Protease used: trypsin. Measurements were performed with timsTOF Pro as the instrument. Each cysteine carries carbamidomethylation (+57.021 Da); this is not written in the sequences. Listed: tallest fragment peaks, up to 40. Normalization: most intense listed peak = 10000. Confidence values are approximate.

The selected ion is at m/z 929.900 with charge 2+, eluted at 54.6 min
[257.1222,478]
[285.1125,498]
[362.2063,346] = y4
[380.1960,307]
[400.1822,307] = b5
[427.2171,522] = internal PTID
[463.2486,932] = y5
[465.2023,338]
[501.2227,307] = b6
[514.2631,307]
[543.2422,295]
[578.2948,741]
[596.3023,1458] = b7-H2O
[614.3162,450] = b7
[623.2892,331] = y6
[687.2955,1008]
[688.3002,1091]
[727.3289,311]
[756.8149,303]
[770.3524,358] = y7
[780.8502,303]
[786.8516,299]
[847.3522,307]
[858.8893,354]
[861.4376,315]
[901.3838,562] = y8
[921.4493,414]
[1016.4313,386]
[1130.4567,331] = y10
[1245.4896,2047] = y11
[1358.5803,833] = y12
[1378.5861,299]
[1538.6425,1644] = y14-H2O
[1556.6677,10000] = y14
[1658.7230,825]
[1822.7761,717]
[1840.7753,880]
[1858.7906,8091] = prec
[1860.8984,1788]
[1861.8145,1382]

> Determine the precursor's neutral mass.
Mass (neutral) 1857.785 Da, computed as (m/z − 1.00728) × 2.

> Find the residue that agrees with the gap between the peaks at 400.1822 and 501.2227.
Gap: 101.0405 | Match: threonine (T) | Residue mass: 101.0477

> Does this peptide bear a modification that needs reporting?
No, none.

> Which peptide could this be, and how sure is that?
GGSTPTIDDNMFCTGASK 99%

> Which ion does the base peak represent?
The signal at m/z 1556.6677 corresponds to y14, namely the last 14 residues (PTIDDNMFCTGASK), charge 1+.

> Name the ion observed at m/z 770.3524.
m/z 770.3524 is due to y7, that is, the last 7 residues (FCTGASK), charge 1+.

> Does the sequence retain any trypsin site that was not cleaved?
There are none.

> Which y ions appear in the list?
y4, y5, y6, y7, y8, y10, y11, y12 and y14.